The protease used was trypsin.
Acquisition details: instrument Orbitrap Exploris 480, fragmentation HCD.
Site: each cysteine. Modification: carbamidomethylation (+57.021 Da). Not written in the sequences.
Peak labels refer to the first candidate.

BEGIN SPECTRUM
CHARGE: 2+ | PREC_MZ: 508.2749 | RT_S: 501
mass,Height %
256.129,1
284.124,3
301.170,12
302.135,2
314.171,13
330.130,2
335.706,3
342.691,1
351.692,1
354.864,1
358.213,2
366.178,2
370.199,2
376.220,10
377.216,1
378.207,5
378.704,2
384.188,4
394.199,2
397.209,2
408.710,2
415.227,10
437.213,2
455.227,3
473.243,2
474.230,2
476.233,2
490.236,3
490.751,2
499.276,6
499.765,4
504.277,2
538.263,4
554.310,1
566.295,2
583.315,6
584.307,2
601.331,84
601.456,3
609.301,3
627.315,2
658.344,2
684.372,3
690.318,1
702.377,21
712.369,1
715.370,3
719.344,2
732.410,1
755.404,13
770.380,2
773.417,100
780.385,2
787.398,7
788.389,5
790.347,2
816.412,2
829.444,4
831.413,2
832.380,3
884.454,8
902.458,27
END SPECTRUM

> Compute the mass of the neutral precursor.
A neutral mass of 1014.535 Da follows from (m/z − 1.00728) × 2.

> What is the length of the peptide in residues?
Residue count: 10.

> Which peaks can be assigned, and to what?
376.220 is y4, 504.277 is y5 +Q, 601.331 is y6 +P, 301.170 is y6^2, 702.377 is y7 +T, 351.692 is y7^2, 773.417 is y8 +A, 902.458 is y9 +E, 314.171 is b3 +LEA, 358.213 is y4-H2O, 583.315 is y6-H2O, 584.307 is y6-NH3, 684.372 is y7-H2O, 342.691 is y7-H2O^2, 755.404 is y8-H2O, 378.207 is y8-H2O^2, 884.454 is y9-H2O, 397.209 is b4-H2O, 780.385 is b8-H2O, 499.765 is p-NH3^2, 284.124 is int. EAT-H2O, 302.135 is int. EAT, 384.188 is int. TPQG, 455.227 is int. PQGTA

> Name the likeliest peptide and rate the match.
LEATPQGTAK [very high]

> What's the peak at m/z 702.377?
You are looking at y7 at m/z 702.377, which corresponds to the last 7 residues (TPQGTAK), charge 1+.

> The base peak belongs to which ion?
m/z 773.417 = y8; the last 8 residues (ATPQGTAK), charge 1+.

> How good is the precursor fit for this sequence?
A theoretical m/z of 508.2746 puts the error at +0.7 ppm.

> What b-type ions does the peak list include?
b3.